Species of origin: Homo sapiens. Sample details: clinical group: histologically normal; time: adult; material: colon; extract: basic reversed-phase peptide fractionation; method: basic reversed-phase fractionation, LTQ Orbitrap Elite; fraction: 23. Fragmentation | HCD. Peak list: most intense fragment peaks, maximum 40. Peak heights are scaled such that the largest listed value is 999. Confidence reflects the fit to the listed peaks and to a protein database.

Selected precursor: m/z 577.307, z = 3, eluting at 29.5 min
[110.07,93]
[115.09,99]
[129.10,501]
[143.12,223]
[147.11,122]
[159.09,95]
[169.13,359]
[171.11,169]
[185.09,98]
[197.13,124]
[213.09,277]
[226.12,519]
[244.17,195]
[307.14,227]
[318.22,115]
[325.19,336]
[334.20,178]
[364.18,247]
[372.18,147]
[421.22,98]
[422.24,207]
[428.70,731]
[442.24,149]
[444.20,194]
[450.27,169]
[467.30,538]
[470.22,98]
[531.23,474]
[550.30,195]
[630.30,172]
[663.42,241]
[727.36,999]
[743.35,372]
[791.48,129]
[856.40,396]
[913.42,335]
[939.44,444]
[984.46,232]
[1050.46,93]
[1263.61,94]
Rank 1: KLPQPVQPDPVSHC[+57.0215]K (prob. 0.99)
Protein's organism: Homo sapiens
Measured neutral mass: 1728.899 Da
Fragment ions: 110.07 immonium H; 129.10 y1-H2O; 147.11 y1; 169.13 internal PV-CO; 185.09 internal PD-CO; 197.13 internal PV; 213.09 internal PD; 226.12 internal PQ; 307.14 y2; 325.19 internal QPV; 364.18 y6++; 421.22 internal PVSH; 422.24 internal PQPV; 444.20 y3; 450.27 b4-NH3; 467.30 b4; 470.22 y8++; 531.23 y4; 550.30 internal PQPVQ; 630.30 y5; 663.42 b6; 727.36 y6; 791.48 b7; 939.44 y8; 1050.46 y9-NH3; 1263.61 y11